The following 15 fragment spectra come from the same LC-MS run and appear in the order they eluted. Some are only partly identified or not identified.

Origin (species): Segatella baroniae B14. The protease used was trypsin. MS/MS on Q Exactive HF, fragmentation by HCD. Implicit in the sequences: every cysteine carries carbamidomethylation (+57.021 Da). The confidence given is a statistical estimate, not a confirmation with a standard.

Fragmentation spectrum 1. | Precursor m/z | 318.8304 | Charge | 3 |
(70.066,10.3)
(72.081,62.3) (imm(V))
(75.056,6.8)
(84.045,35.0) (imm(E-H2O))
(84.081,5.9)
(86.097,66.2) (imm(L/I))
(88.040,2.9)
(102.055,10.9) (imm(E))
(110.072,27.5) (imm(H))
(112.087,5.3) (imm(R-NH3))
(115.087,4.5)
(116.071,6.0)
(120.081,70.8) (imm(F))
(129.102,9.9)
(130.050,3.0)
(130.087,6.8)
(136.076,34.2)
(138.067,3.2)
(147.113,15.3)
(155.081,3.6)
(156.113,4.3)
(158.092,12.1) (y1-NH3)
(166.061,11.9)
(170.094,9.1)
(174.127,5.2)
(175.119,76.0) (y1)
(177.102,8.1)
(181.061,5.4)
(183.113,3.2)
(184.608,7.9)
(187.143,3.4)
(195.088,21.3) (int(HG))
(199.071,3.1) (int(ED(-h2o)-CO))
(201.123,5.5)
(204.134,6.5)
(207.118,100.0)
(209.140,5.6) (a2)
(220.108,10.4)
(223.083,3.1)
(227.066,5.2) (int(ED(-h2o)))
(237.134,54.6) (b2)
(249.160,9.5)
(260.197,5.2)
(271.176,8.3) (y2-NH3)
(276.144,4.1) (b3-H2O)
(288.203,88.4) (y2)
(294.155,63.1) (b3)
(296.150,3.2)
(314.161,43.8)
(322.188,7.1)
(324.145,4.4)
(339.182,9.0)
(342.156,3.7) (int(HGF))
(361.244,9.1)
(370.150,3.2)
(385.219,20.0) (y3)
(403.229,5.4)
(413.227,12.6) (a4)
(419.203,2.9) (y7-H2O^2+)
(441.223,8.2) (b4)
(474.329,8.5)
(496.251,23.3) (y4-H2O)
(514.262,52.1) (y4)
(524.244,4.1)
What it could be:
- VHGFED(-h2o)LR - uncertain
- VHGFE(-h2o)DLR - outside chance
The fragments leave the site open.
Source protein: Outer membrane protein (PBR_0332, D8DXY3)

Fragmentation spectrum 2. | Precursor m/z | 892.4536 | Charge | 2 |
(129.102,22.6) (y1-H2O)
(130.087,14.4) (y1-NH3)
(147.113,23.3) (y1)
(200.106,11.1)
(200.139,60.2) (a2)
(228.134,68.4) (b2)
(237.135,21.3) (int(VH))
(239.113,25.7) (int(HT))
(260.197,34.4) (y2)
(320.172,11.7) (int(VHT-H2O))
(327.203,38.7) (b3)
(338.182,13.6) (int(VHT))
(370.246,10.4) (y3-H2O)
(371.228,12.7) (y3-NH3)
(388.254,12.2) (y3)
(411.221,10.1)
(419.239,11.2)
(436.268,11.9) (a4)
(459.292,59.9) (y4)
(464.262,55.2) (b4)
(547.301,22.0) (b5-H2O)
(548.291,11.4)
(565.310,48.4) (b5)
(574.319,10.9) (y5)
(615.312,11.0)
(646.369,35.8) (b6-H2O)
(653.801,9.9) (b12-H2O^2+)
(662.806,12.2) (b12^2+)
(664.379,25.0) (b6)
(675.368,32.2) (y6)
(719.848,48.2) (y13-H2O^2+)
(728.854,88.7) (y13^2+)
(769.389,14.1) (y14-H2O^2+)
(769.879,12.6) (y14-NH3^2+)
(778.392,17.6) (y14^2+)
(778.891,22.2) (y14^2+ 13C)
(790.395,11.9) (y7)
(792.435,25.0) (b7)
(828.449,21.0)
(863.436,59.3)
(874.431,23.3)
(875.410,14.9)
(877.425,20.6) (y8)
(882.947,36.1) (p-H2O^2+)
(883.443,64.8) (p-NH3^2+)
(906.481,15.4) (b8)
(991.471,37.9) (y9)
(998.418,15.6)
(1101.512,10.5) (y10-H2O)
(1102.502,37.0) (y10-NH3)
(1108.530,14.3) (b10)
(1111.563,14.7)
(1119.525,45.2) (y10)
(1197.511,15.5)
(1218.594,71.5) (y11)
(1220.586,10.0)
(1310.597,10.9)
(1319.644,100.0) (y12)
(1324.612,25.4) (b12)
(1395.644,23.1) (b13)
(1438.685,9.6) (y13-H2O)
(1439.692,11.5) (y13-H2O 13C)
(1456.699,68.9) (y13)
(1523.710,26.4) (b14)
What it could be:
- NLVHTVQNSDTDAQIK at M+1 - secure
Source protein: Uncharacterized protein (PBR_0464, D8DUI4)
Order not fixed by the main ion series: N1-L2

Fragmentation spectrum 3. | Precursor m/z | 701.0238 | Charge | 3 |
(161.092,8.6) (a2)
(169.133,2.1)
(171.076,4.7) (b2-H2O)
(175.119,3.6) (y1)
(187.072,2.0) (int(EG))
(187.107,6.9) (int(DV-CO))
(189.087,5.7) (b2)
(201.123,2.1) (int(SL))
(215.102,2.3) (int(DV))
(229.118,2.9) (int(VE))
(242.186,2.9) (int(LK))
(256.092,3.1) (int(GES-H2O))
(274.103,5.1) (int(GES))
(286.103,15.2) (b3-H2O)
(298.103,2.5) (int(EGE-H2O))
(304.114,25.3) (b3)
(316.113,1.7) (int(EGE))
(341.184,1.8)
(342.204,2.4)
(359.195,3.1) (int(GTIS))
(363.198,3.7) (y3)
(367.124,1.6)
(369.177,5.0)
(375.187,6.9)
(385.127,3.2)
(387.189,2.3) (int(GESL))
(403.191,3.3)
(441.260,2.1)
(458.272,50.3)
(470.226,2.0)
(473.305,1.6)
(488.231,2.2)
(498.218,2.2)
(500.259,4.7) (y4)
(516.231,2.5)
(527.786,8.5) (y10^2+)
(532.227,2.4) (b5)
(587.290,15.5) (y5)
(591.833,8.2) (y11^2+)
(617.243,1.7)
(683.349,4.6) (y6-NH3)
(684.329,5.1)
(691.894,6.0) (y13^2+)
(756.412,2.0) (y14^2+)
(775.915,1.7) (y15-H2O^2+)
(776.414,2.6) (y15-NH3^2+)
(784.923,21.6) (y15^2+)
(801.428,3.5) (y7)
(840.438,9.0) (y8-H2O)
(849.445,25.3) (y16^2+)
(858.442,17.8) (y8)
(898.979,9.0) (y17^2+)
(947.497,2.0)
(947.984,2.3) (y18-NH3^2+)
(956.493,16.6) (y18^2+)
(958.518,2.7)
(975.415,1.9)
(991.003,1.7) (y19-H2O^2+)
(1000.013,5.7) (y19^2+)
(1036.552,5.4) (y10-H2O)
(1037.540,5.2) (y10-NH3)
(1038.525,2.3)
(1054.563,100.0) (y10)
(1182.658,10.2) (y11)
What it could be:
- TSDVEGESLKPVGTISHSTR at M+1 - secure
Source protein: Putative xylanase (PBR_0286, D8DV07)
Order not fixed by the main ion series: S8-L9, P11-V12, T14-I15, S18-T19

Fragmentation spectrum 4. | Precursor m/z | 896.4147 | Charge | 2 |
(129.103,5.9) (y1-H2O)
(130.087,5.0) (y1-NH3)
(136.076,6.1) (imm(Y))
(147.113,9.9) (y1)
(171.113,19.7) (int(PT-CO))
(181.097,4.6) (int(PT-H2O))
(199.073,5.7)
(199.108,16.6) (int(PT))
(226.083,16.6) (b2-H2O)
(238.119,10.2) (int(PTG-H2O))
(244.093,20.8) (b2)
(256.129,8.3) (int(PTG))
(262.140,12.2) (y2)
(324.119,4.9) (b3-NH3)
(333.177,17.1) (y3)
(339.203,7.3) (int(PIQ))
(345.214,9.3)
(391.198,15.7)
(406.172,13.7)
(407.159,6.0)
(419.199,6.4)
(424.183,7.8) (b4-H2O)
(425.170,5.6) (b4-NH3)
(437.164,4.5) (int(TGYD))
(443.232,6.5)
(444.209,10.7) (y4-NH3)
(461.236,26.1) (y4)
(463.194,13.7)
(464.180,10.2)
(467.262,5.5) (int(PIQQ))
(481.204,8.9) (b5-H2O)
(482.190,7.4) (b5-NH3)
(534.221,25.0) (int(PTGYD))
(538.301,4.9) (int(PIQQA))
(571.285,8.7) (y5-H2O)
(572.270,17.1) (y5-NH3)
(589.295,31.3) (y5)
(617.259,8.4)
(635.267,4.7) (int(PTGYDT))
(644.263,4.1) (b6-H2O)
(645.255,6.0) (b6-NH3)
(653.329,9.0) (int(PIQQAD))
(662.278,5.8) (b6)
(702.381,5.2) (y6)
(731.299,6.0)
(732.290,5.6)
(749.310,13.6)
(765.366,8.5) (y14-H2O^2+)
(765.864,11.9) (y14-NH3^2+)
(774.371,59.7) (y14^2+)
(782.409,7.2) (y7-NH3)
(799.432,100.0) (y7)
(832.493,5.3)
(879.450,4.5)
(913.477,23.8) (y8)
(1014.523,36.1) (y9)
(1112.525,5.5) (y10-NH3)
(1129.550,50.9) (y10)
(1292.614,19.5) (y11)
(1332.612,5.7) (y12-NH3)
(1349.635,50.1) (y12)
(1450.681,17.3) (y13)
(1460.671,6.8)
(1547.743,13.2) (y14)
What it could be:
- ENPTGYDTNPIQQADK at M+1 - secure
Source protein: Dipeptidyl-peptidase IV (PBR_2001, D8DWG8)
Order not fixed by the main ion series: E1-N2

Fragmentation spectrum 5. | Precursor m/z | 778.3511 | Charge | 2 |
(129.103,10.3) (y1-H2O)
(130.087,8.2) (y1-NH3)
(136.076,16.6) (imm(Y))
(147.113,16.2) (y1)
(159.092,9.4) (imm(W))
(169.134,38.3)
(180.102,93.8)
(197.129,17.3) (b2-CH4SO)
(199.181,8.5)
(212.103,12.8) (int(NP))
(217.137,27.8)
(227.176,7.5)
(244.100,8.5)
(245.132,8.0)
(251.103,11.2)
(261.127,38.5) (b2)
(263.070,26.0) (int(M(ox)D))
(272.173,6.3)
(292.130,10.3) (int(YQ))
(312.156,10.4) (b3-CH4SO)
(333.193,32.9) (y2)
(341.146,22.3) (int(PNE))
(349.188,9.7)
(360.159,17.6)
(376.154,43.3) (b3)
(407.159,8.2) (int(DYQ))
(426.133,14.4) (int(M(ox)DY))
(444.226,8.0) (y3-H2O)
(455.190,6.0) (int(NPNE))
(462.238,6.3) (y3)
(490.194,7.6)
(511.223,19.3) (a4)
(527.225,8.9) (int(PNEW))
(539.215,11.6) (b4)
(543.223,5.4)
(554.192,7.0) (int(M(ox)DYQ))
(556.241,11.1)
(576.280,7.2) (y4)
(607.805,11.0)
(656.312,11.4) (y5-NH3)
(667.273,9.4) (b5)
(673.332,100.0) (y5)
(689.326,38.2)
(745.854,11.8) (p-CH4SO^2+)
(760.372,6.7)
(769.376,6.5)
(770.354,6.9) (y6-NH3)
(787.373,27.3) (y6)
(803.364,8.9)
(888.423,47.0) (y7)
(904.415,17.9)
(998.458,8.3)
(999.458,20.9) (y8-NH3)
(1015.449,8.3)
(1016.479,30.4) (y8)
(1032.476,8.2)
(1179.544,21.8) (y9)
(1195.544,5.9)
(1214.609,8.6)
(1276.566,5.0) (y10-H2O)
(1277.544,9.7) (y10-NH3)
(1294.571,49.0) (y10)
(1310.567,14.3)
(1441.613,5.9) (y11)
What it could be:
- IM(ox)DYQTNPNEWK at M+1 - secure
Source protein: Thioredoxin (trxA, D8DTT2)
Order not fixed by the main ion series: none

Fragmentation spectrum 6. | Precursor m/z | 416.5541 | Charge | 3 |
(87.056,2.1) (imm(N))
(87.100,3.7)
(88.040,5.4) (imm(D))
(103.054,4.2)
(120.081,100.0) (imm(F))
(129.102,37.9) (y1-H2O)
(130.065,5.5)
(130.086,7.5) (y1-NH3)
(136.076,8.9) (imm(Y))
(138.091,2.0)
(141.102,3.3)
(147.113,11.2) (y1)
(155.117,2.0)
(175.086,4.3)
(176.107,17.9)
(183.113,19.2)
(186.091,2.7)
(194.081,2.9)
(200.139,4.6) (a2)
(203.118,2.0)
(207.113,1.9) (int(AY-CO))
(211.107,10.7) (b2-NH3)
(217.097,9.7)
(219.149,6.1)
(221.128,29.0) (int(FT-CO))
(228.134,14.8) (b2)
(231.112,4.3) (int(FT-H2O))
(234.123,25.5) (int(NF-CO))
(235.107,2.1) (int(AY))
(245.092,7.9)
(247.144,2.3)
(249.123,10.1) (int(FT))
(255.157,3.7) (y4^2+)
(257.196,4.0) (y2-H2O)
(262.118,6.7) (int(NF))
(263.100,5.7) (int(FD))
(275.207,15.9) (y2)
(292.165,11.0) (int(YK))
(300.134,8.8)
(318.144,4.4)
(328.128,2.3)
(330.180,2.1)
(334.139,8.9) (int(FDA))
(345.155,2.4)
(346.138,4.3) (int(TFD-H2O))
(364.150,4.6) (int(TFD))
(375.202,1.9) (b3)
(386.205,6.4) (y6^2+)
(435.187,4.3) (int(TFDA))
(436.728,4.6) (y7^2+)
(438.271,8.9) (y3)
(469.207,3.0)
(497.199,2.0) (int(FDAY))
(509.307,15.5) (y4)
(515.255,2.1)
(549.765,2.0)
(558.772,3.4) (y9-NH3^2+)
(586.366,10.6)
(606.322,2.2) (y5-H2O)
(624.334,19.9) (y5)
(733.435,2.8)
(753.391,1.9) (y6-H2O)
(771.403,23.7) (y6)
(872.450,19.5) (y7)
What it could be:
- LNFTFDAYKK at M+1 - secure
Source protein: TonB-dependent receptor, plug (PBR_0363, D8DY14)
Order not fixed by the main ion series: L1-N2

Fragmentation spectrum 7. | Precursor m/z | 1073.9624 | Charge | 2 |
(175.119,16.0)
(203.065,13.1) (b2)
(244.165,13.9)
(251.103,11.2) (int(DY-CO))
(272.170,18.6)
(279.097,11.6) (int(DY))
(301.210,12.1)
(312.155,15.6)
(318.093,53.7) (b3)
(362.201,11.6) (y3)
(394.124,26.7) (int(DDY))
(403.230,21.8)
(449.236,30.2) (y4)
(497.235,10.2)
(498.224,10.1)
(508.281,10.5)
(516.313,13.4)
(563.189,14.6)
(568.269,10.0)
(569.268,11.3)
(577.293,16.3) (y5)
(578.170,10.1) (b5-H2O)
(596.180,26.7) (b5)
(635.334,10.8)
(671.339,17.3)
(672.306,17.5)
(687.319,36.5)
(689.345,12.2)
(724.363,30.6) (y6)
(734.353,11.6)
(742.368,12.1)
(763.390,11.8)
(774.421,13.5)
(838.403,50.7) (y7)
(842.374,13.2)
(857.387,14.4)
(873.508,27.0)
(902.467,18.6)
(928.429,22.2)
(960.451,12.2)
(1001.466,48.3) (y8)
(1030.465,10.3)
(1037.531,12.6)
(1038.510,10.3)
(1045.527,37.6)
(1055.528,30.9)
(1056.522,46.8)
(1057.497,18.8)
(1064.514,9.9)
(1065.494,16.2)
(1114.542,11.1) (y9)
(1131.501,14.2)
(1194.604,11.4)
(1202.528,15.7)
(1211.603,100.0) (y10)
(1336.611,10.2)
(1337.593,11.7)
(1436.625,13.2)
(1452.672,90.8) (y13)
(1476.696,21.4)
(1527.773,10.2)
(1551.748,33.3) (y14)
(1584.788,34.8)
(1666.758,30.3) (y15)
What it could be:
- SDDYDVN(-nh3)GSPLYNFQSSQK - favoured

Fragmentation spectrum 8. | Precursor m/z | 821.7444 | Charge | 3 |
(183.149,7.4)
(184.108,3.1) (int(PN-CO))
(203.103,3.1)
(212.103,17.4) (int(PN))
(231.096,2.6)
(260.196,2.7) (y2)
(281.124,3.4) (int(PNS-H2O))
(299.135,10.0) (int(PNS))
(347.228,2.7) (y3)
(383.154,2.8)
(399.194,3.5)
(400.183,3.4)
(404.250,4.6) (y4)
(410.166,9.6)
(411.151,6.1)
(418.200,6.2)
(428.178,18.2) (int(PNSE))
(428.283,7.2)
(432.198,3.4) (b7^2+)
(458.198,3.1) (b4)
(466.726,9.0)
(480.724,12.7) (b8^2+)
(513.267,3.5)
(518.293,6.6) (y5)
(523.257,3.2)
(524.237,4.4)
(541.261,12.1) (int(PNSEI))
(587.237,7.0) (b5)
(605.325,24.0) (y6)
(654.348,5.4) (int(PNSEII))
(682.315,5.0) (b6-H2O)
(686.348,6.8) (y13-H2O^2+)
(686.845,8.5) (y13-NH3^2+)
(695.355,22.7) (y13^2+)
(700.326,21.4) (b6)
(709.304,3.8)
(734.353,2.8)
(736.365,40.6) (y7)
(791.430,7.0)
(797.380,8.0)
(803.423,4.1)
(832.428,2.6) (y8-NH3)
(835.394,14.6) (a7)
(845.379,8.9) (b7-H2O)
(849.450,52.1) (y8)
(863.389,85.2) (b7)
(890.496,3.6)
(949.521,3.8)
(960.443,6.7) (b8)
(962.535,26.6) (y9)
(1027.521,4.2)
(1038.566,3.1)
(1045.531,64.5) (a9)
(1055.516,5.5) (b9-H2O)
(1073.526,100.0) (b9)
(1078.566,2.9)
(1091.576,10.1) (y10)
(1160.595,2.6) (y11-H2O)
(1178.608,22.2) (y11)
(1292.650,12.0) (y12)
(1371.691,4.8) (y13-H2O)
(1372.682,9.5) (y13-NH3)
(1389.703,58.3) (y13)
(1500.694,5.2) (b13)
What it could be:
- EGRDELYPIPNSEIIMSNGSLK at M+1 - secure
Source protein: SusD/RagB family protein (PBR_0284, D8DV05)
Order not fixed by the main ion series: E1-D4, L21-K22

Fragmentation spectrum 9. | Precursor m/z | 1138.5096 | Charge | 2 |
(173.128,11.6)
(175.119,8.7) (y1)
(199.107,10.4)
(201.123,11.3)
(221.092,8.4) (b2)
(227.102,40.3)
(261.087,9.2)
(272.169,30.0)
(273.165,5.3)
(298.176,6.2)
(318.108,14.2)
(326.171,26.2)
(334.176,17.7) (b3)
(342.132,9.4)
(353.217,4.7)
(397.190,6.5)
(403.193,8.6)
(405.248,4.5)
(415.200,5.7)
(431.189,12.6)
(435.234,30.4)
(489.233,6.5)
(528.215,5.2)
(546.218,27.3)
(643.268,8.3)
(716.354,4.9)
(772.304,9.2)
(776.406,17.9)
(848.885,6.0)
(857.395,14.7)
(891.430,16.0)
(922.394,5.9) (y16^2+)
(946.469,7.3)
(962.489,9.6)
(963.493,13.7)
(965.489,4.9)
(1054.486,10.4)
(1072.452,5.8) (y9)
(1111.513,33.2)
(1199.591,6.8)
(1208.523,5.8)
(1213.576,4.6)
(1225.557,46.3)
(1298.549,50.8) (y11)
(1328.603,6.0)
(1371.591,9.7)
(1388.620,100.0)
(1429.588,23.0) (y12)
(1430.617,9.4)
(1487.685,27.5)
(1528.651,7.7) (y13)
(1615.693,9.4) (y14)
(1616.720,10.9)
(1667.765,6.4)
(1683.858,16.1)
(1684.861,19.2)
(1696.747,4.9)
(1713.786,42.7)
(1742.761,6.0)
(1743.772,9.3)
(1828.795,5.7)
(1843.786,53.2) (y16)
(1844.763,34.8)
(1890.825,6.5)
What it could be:
- YGLVPMSVMPETYSSENTS(fo)R - outside chance
- YGLVPMSVMPETYS(fo)SENTSR - outside chance
- YGLVPMSVMPETYSS(fo)ENTSR - outside chance
The fragments leave the site open.

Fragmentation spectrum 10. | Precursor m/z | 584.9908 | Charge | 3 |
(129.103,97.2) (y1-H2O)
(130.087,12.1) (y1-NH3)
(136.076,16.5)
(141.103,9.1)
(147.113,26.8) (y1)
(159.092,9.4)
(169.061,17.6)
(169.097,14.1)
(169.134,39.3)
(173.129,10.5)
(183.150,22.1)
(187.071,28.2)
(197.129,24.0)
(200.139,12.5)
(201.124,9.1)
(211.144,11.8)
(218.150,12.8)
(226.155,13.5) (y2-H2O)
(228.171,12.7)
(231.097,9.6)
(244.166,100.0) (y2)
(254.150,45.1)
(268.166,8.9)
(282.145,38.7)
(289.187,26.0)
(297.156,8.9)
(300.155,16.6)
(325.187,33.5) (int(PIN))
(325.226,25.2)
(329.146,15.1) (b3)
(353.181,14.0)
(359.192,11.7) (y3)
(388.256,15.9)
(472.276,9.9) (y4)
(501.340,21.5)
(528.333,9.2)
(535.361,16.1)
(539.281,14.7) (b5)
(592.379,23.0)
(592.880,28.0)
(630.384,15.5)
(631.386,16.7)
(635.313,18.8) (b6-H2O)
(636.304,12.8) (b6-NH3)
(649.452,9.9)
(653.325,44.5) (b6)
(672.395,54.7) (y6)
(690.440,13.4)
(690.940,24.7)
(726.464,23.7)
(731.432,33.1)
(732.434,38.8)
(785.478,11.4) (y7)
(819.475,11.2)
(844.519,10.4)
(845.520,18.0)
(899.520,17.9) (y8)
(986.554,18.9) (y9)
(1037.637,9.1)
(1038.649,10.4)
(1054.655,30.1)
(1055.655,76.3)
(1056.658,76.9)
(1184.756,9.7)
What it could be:
- QEAPINISNLSLIDPK at M+1 - secure
Source protein: Large ribosomal subunit protein uL24 (rplX, D8E050)
Order not fixed by the main ion series: Q1-A3, P4-I5, S11-L12

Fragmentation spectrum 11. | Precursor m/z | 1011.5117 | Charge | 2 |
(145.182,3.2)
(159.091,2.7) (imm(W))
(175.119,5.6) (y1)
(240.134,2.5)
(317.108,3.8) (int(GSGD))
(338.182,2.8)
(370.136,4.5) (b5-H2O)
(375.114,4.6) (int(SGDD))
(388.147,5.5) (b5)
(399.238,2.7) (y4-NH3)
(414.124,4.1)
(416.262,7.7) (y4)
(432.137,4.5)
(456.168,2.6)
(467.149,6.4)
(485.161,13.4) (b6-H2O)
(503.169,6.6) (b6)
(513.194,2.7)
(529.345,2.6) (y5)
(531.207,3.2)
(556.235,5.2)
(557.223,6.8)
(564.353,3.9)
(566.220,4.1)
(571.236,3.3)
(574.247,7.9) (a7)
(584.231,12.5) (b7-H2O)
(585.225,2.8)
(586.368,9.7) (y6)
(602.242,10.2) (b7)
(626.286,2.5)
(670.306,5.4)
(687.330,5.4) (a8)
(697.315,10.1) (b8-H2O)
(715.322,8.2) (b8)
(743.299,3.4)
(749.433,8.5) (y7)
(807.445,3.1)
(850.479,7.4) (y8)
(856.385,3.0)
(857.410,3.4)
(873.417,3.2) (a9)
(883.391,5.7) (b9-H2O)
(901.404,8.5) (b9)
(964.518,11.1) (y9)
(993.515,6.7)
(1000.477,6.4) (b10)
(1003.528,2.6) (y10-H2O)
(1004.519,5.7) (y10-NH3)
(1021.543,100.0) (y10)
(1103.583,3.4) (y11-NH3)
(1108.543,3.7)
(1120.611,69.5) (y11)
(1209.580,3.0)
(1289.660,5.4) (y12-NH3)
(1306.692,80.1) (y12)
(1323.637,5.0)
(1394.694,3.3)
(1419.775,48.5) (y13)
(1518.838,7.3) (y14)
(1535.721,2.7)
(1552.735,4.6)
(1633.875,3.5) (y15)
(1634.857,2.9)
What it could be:
- AGSGDDVLWVGNTYGLGALR at M+1 - secure
Source protein: Uncharacterized protein (PBR_2004, D8DWH1)
Order not fixed by the main ion series: A1-D5, G17-L19

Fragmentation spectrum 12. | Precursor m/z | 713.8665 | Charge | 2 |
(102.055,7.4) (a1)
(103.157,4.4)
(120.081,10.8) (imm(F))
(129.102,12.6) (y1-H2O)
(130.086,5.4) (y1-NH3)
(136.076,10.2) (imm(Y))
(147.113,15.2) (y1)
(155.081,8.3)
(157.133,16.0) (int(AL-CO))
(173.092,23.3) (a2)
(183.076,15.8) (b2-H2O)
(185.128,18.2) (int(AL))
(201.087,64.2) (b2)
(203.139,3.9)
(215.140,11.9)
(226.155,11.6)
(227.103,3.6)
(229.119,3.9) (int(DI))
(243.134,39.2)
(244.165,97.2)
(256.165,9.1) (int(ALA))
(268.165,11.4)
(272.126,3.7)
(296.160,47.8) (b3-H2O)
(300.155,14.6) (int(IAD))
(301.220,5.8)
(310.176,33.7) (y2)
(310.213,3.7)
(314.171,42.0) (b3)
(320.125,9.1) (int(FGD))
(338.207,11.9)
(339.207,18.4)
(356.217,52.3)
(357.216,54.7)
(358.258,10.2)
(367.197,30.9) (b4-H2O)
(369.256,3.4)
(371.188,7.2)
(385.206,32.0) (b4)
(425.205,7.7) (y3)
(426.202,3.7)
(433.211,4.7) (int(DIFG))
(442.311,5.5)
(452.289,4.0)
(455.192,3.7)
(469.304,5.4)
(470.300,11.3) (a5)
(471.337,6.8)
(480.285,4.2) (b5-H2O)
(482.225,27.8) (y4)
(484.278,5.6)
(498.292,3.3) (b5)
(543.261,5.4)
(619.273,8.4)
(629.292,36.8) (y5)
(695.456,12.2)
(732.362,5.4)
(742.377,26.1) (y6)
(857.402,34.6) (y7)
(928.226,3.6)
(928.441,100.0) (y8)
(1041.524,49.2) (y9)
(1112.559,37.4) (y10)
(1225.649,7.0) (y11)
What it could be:
- EALAIADIFGDYK at M+1 - secure
Source protein: 3-oxoacyl-[acyl-carrier-protein] synthase 1 (PBR_1719, D8DVZ8)
Order not fixed by the main ion series: E1-A2

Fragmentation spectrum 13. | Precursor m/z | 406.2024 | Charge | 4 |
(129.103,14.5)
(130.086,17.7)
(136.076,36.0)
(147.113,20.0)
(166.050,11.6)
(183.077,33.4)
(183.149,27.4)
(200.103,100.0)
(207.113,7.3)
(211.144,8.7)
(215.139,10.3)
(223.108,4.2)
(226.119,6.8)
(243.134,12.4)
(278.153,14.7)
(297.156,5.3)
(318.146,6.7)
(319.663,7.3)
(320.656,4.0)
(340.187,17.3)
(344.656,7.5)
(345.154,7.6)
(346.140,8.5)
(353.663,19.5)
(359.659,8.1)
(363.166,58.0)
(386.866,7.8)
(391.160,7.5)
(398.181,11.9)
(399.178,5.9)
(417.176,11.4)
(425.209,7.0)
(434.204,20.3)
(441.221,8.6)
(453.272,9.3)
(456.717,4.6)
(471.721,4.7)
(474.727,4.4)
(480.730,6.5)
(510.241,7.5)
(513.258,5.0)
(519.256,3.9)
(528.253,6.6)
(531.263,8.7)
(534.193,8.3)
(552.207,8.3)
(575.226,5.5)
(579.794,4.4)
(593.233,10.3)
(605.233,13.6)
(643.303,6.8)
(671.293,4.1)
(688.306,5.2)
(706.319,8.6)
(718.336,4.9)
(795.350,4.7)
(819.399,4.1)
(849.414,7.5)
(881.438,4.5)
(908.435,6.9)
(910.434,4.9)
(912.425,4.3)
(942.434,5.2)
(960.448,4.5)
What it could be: no peptide assigned

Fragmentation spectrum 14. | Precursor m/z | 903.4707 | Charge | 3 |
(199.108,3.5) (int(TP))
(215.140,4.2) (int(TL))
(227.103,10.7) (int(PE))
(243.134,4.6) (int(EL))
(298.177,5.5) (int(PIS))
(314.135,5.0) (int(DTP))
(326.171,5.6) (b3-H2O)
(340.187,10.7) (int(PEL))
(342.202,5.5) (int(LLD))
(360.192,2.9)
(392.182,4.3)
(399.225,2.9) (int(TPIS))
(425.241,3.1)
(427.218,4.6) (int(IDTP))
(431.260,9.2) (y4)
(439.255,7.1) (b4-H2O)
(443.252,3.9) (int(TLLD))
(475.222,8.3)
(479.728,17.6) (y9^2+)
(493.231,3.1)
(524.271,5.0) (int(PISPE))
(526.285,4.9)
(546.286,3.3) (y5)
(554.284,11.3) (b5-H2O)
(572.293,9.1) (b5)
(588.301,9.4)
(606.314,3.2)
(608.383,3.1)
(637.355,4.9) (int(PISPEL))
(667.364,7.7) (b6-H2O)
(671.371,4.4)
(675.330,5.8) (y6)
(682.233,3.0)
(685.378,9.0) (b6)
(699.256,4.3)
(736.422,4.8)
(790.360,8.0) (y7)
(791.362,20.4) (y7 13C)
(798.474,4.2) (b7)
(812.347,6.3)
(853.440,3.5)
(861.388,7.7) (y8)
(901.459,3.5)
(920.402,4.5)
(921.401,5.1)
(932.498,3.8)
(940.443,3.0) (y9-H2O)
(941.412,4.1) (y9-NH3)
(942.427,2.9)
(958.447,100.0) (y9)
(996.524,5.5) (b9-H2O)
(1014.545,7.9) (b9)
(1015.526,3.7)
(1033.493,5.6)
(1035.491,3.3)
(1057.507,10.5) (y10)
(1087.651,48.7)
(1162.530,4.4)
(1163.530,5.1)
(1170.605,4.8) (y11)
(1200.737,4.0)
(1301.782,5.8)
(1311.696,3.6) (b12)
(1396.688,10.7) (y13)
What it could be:
- ETLLDIIDTPISPELVPADEDGNIK at M+1 - secure
Source protein: Glutamine-dependent NAD(+) synthetase (nadE, D8DWL2)
Order not fixed by the main ion series: E1-D5, D8-T9, P10-S12, P13-E14, G22-K25

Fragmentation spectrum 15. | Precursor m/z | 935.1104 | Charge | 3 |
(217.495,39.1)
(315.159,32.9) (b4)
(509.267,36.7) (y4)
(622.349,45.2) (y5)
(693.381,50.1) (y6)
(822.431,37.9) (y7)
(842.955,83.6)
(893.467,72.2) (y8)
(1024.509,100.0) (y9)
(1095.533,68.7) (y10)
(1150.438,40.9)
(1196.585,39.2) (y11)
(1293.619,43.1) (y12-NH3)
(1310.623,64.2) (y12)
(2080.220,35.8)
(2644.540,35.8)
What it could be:
- AVGSEAN(deam)CAASM(ox)IVLNTAMAEALTNFK at M+2 - favoured
- AVGSEANCAASM(ox)IVLNTAMAEALTNFK at M+3 - outside chance
A deamidated peptide is hard to tell from a heavier isotope of the unmodified one.
Source protein: Glutamate--ammonia ligase (glnA, D8DW00)